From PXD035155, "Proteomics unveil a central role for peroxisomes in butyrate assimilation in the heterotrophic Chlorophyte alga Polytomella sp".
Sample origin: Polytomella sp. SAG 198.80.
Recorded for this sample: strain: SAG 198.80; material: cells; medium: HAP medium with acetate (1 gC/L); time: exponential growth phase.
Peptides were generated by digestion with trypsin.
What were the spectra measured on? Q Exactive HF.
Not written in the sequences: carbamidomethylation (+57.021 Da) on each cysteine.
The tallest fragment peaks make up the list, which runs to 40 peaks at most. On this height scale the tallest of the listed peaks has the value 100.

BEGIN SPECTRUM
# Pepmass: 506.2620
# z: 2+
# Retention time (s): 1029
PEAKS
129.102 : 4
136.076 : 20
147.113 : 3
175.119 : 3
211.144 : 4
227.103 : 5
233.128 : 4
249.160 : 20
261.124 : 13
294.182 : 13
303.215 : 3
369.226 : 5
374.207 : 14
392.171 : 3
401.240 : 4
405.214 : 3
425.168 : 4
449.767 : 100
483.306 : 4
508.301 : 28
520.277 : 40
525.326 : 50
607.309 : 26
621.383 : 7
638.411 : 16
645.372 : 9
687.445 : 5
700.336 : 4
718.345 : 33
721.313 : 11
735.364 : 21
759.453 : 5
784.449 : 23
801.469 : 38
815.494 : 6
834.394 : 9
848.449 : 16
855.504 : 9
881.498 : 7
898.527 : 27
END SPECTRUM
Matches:
- YLQSPEFK | 99%
Modified residues: none
Calculated monoisotopic mass: 1010.5073 Da
Error: +2.1 ppm
Share of listed intensity explained: 33%
Measured neutral mass: 1010.509 Da
Fragment assignments:
mz,ion
520.277,y4+
718.345,b6+
607.309,y5+
735.364,y6+
249.160,a2+
136.076,imm. Y
848.449,y7+
294.182,y2+
700.336,b6-H2O+
129.102,y1-H2O+
405.214,b3+
147.113,y1+
Probable second peptide in the scan: LPYIPRPR [z=2] - y1+ 175.119, b2+ 211.144, b3+ 374.207, y4+ 525.326, y5+ 638.411, y6+ 801.469, y7+ 898.527